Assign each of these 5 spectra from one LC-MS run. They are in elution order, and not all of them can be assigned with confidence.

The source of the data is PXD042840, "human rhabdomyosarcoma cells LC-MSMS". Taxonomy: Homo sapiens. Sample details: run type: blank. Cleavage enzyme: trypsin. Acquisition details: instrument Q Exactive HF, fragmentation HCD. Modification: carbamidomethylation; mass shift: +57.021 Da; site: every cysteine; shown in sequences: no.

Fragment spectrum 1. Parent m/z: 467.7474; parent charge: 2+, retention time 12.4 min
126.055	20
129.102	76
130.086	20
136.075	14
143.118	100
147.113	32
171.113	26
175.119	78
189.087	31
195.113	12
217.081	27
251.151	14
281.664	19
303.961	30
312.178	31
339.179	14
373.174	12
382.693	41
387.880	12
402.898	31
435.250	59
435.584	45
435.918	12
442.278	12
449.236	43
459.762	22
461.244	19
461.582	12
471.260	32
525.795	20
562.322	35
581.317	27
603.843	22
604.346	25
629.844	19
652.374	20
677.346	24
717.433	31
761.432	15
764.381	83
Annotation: 175.119 y1 | 312.178 y2 | 449.236 y3 | 562.322 y4 | 281.664 y4^2 | 677.346 y5 | 339.179 y5^2 | 764.381 y6 | 382.693 y6^2 | 171.113 b2 | 373.174 b4 | 143.118 a2 | 251.151 internal IH
Interpretation: GLSDIHHR, probability 0.99
Precursor error: +2.3 ppm
Protein's organism: Homo sapiens

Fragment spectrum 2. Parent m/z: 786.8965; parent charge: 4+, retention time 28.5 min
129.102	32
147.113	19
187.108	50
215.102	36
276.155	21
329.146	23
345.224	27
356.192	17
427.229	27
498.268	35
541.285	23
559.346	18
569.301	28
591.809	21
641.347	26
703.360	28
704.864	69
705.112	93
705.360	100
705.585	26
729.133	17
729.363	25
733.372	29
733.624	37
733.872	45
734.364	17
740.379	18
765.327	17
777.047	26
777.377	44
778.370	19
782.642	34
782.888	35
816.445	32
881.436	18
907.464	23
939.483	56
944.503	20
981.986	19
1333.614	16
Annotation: 147.113 y1 | 276.155 y2 | 703.360 y6 | 816.445 y7 | 944.503 y8 | 541.285 y9^2 | 591.809 y10^2 | 740.379 y20^3 | 939.483 y26^3 | 704.864 y26^4 | 733.372 y27^4 | 215.102 b2 | 329.146 b3 | 981.986 b19^2 | 734.364 b21^3 | 777.047 b22^3 | 881.436 b25^3 | 129.102 y1-18 | 187.108 a2 | 782.642 parent-17^4 | 705.112 y26^4 iso1 | 705.360 y26^4 iso2 | 733.624 y27^4 iso1 | 733.872 y27^4 iso2 | 777.377 b22^3 iso1 | 782.888 parent-17^4 iso1
Interpretation: DVNPGGKEETPGQRPAVTETHQLAELNEK, probability 0.90
Precursor error: +2.7 ppm
Protein's organism: Homo sapiens

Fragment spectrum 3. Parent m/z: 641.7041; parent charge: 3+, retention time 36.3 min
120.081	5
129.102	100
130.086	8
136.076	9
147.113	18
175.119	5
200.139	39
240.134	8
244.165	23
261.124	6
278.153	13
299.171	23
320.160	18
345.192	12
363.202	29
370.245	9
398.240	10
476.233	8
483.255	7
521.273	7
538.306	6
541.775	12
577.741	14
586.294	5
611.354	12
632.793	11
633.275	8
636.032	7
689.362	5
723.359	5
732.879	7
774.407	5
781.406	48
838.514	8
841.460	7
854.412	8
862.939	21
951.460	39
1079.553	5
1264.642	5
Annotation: 147.113 y1 | 841.460 y15^2 | 129.102 y1-18 | 130.086 y1-17 | 636.032 parent-17^3
Interpretation: KLDELLGKDHTQVVSLK, probability 0.60; alternatively LKQYIEKLAADLYNIK, probability 0.10; alternatively anything else, probability 0.30
Different peptides fit this precursor.
Another precursor seems to contribute: AKYPSLGQKPGGSDFLMK, charge 3, m/z 642.01; its peaks: 200.139 b2 | 278.153 y2 | 363.202 b3 | 538.306 y4 | 854.412 y8 | 951.460 y9 | 1079.553 y10 | 1264.642 y12

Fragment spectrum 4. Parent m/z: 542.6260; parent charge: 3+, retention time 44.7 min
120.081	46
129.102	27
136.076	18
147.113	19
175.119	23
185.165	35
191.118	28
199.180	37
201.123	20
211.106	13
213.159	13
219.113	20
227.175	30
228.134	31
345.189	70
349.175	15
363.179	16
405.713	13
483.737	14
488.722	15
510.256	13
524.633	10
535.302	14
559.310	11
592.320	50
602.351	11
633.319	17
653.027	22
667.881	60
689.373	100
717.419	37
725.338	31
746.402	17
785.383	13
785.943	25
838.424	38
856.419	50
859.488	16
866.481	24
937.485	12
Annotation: 175.119 y1 | 535.302 y5 | 592.320 y6 | 689.373 y7 | 345.189 y7^2 | 725.338 b7 | 363.179 b7^2 | 838.424 b8 | 937.485 b9 | 185.165 internal VL-28 | 213.159 internal VL | 120.081 immonium F
Interpretation: LCSAHGVLVPGGFGVR, probability 0.90
Precursor error: +3.3 ppm
Protein's organism: Homo sapiens

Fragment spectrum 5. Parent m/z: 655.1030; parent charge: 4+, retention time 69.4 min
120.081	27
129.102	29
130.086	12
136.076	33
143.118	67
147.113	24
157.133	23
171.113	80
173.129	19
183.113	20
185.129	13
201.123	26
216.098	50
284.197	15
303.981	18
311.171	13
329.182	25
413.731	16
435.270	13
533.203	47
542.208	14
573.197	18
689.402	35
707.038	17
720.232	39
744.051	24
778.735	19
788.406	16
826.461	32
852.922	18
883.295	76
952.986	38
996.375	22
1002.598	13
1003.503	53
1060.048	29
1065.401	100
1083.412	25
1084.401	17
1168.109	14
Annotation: 147.113 y1 | 689.402 y6 | 826.461 y7 | 413.731 y7^2 | 788.406 y13^2 | 852.922 y14^2 | 952.986 y16^2 | 1003.503 y17^2 | 1060.048 y18^2 | 707.038 y18^3 | 778.735 y20^3 | 171.113 b2 | 284.197 b3 | 129.102 y1-18 | 130.086 y1-17 | 143.118 a2 | 157.133 internal AL-28 | 173.129 internal LS-28 | 183.113 internal LS-18 | 185.129 internal AL | 201.123 internal LS | 216.098 internal SQ | 311.171 internal LSQ-18 | 329.182 internal LSQ | 120.081 immonium F
Interpretation: VALSQLTSLEMKDDFLHGLQMLK, probability 0.90
Precursor error: +6.6 ppm
Protein's organism: Homo sapiens